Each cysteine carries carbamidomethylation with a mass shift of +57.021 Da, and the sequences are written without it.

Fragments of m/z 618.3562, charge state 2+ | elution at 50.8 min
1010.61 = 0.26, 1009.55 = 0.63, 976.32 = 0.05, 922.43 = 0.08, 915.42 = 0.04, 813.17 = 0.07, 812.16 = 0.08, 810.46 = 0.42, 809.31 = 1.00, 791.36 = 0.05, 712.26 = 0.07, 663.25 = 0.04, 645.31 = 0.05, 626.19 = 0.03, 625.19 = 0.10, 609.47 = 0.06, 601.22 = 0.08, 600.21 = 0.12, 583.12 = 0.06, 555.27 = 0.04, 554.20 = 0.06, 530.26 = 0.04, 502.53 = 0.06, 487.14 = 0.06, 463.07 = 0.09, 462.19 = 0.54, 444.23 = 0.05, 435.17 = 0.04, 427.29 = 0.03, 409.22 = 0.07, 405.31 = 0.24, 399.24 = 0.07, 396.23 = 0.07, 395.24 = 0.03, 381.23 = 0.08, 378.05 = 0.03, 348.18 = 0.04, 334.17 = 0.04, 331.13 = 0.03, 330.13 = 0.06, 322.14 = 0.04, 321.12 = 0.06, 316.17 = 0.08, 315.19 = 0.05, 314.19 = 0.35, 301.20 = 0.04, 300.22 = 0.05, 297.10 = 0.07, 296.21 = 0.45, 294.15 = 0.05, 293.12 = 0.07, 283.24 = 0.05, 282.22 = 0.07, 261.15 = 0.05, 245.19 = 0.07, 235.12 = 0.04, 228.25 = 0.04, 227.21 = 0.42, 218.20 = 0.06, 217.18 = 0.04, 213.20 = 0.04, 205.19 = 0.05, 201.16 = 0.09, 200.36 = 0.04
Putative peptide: LISLPSYPFAK - confident
Mods: none; Chemical formula: C61H94N12O15; Backbone bonds with an ion: 7 of 10; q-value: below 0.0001; Protein's organism: Bacillus subtilis; Observed mass: 1234.698 Da
Annotation:
  201.16 y2-NH3
  218.20 y2
  227.21 b2
  296.21 b3-H2O
  314.19 b3
  399.24 a4
  405.31 y7^2+
  409.22 b4-H2O
  427.29 b4
  444.23 y4-H2O
  462.19 y4
  463.07 y4 13C
  625.19 y5
  626.19 y5 13C
  712.26 y6
  791.36 y7-H2O
  809.31 y7
  810.46 y7 13C
  922.43 y8
  1009.55 y9
  1010.61 y9 13C

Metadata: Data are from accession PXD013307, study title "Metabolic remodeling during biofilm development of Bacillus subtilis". The analysed material came from Bacillus subtilis subsp. subtilis NCIB 3610 = ATCC 6051 = DSM 10. Sample conditions: strain: NCIB 3610; material: pellicle biofilm cells; time: 32 h. Proteins were proteolysed with trypsin. Method used for fragmentation: HCD. Fragments were measured at unit resolution, so match them within 0.5 m/z.